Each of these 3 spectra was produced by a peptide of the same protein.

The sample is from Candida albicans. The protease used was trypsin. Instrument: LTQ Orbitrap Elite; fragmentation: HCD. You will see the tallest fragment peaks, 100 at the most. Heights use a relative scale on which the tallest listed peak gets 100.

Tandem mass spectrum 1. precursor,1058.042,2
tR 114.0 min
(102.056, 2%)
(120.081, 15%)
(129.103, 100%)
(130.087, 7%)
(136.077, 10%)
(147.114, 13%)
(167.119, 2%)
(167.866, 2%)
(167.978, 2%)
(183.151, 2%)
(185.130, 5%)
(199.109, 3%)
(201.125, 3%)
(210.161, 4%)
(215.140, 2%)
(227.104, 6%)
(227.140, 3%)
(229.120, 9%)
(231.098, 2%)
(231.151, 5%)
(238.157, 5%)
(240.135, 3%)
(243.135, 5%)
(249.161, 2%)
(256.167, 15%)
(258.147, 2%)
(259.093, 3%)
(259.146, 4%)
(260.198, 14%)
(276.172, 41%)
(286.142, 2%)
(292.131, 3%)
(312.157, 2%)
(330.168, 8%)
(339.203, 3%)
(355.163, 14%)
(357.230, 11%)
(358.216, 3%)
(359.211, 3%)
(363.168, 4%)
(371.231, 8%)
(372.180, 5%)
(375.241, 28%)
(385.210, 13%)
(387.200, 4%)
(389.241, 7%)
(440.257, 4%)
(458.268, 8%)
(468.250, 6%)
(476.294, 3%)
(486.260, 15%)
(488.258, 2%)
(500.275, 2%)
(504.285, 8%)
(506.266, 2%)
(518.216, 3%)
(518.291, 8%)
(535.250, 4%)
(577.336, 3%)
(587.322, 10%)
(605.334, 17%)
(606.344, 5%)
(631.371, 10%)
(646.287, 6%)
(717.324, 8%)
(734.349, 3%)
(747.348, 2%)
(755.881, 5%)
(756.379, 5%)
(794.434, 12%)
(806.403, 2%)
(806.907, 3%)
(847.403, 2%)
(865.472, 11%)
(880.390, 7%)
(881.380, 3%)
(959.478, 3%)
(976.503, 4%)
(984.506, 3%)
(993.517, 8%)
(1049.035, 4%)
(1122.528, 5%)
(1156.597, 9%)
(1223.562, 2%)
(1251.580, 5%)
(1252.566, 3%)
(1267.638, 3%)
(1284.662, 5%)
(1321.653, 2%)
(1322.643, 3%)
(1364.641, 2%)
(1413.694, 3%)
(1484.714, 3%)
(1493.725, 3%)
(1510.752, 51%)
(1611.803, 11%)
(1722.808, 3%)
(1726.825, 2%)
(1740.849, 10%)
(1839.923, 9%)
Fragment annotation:
* 147.114 = y1
* 260.198 = y2
* 389.241 = y3
* 518.291 = y4
* 631.371 = y5
* 794.434 = y6
* 865.472 = y7
* 1156.597 = y9
* 1284.662 = y10
* 1413.694 = y11
* 1510.752 = y12
* 755.881 = y12++
* 1611.803 = y13
* 806.403 = y13++
* 1740.849 = y14
* 1839.923 = y15
* 984.506 = y16++
* 276.172 = b2
* 375.241 = b3
* 504.285 = b4
* 605.334 = b5
* 959.478 = b8
* 1321.653 = b11
* 1484.714 = b12
* 1726.825 = b14
* 129.103 = y1-H2O
* 130.087 = y1-NH3
* 371.231 = y3-H2O
* 500.275 = y4-H2O
* 976.503 = y8-NH3
* 488.258 = y8-H2O++
* 1267.638 = y10-NH3
* 1493.725 = y12-NH3
* 259.146 = b2-NH3
* 357.230 = b3-H2O
* 358.216 = b3-NH3
* 587.322 = b5-H2O
* 734.349 = b12-NH3++
* 577.336 = a5
* 1049.035 = prec-H2O++
* 199.109 = int(TP)
* 201.125 = int(VE-CO)
* 215.140 = int(LE-CO)
* 227.104 = int(PE)
* 229.120 = int(VE)
* 231.098 = int(ET)
* 243.135 = int(LE)
* 259.093 = int(EE)
* 292.131 = int(QY)
* 312.157 = int(VET-H2O)
* 330.168 = int(VET)
* 355.163 = int(PEQ)
* 363.168 = int(YQA)
* 372.180 = int(LEE)
* 646.287 = int(PEQYQ)
* 717.324 = int(PEQYQA)
* 102.056 = imm E
* 120.081 = imm F
* 136.077 = imm Y
* 756.379 = y12++ isotope
* 806.907 = y13++ isotope
Top candidate: FKVETPEQYQAYLEELK (confidence 0.99)

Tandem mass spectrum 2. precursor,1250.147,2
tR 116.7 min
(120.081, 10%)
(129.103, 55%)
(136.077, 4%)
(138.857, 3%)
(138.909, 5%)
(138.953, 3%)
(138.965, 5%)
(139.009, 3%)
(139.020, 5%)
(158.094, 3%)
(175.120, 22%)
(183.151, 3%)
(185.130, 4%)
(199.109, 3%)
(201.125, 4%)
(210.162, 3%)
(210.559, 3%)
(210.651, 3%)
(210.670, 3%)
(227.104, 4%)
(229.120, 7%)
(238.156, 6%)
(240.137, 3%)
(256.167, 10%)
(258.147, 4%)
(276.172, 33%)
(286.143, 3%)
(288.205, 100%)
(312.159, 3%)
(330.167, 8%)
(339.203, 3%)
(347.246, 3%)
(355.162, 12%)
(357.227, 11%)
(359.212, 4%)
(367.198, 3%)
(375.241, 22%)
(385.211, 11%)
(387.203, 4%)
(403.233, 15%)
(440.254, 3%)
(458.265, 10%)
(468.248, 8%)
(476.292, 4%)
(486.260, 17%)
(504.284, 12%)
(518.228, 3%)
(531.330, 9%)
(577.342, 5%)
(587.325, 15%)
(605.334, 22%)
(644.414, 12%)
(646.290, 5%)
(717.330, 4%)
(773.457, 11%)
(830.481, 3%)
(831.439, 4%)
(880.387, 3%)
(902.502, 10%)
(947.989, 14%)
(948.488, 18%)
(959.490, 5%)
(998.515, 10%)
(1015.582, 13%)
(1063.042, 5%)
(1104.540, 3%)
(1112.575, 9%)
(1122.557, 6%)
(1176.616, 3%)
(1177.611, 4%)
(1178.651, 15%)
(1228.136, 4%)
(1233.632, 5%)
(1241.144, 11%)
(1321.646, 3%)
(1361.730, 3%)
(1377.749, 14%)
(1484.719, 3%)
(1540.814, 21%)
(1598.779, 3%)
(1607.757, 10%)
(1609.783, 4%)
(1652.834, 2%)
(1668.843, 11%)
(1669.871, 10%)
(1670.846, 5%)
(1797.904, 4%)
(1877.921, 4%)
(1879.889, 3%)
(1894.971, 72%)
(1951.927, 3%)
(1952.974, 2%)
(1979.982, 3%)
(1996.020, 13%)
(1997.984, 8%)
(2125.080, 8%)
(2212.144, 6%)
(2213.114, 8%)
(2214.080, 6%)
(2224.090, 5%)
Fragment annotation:
* 175.120 = y1
* 288.205 = y2
* 403.233 = y3
* 531.330 = y4
* 644.414 = y5
* 773.457 = y6
* 902.502 = y7
* 1015.582 = y8
* 1178.651 = y9
* 1377.749 = y11
* 1540.814 = y12
* 1797.904 = y14
* 1894.971 = y15
* 947.989 = y15++
* 1996.020 = y16
* 998.515 = y16++
* 2125.080 = y17
* 1063.042 = y17++
* 1112.575 = y18++
* 1176.616 = y19++
* 276.172 = b2
* 375.241 = b3
* 504.284 = b4
* 605.334 = b5
* 831.439 = b7
* 959.490 = b8
* 1122.557 = b9
* 1321.646 = b11
* 1484.719 = b12
* 158.094 = y1-NH3
* 357.227 = b3-H2O
* 587.325 = b5-H2O
* 1104.540 = b9-H2O
* 347.246 = a3
* 476.292 = a4
* 577.342 = a5
* 1241.144 = prec-H2O++
* 199.109 = int(TP)
* 201.125 = int(VE-CO)
* 227.104 = int(PE)
* 229.120 = int(VE)
* 312.159 = int(VET-H2O)
* 330.167 = int(VET)
* 355.162 = int(PEQ)
* 458.265 = int(KVET)
* 486.260 = int(ELKD)
* 518.228 = int(PEQY)
* 646.290 = int(PEQYQ)
* 717.330 = int(PEQYQA)
* 120.081 = imm F
* 136.077 = imm Y
* 948.488 = y15++ isotope
Top candidate: FKVETPEQYQAYLEELKDIR (confidence 0.99)

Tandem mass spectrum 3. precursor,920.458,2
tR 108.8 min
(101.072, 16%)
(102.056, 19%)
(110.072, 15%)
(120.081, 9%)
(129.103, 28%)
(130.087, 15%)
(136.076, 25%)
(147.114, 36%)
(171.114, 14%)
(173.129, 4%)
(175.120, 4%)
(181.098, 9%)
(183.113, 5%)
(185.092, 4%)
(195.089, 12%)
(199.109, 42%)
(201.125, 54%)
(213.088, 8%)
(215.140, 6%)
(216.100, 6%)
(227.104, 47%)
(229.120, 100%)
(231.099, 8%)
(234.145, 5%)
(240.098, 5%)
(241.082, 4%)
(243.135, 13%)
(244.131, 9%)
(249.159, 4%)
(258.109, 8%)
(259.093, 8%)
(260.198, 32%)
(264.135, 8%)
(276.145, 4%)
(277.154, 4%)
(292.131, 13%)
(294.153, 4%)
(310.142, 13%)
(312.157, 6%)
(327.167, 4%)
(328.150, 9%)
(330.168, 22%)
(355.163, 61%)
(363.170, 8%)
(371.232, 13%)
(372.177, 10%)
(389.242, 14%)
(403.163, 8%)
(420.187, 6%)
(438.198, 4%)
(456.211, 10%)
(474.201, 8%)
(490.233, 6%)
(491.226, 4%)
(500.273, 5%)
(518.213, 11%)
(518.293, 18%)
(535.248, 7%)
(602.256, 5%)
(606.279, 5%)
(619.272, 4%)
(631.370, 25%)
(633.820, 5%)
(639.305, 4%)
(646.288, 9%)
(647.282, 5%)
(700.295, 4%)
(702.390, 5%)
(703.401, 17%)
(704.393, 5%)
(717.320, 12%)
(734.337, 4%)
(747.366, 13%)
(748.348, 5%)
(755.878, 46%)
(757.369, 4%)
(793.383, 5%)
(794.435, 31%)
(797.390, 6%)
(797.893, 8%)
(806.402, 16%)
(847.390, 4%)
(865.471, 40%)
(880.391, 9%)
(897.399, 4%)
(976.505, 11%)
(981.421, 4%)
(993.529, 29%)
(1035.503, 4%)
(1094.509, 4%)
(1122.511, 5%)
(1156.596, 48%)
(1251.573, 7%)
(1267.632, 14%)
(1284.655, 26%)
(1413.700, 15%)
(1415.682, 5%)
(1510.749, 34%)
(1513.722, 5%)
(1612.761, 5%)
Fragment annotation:
* 147.114 = y1
* 260.198 = y2
* 389.242 = y3
* 631.370 = y5
* 794.435 = y6
* 865.471 = y7
* 993.529 = y8
* 1156.596 = y9
* 1284.655 = y10
* 1413.700 = y11
* 1510.749 = y12
* 755.878 = y12++
* 806.402 = y13++
* 229.120 = b2
* 330.168 = b3
* 847.390 = b7
* 129.103 = y1-H2O
* 130.087 = y1-NH3
* 371.232 = y3-H2O
* 500.273 = y4-H2O
* 976.505 = y8-NH3
* 1267.632 = y10-NH3
* 633.820 = y10-H2O++
* 747.366 = y12-NH3++
* 797.893 = y13-NH3++
* 312.157 = b3-H2O
* 201.125 = a2
* 171.114 = int(TP-CO)
* 181.098 = int(TP-H2O)
* 199.109 = int(TP)
* 213.088 = int(ET-H2O)
* 215.140 = int(LE-CO)
* 227.104 = int(PE)
* 231.099 = int(ET)
* 240.098 = int(EQ-H2O)
* 241.082 = int(EE-H2O)
* 243.135 = int(LE)
* 249.159 = int(YL-CO)
* 258.109 = int(EQ)
* 259.093 = int(EE)
* 264.135 = int(QY-CO)
* 277.154 = int(YL)
* 292.131 = int(QY)
* 310.142 = int(ETP-H2O)
* 328.150 = int(ETP)
* 355.163 = int(PEQ)
* 363.170 = int(YQA)
* 372.177 = int(LEE)
* 420.187 = int(QYQ)
* 456.211 = int(TPEQ)
* 491.226 = int(QYQA)
* 646.288 = int(PEQYQ)
* 717.320 = int(PEQYQA)
* 101.072 = imm Q
* 102.056 = imm E
* 136.076 = imm Y
Top candidate: VETPEQYQAYLEELK (confidence 0.99)

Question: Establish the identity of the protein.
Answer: Cytochrome c oxidase subunit 6, mitochondrial (COX6, A0A1D8PH08).

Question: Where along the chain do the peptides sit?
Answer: FKVETPEQYQAYLEELK (114-130), FKVETPEQYQAYLEELKDIR (114-133), VETPEQYQAYLEELK (116-130).

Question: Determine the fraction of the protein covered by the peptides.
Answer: That is 20 of 150 residues, so 13%.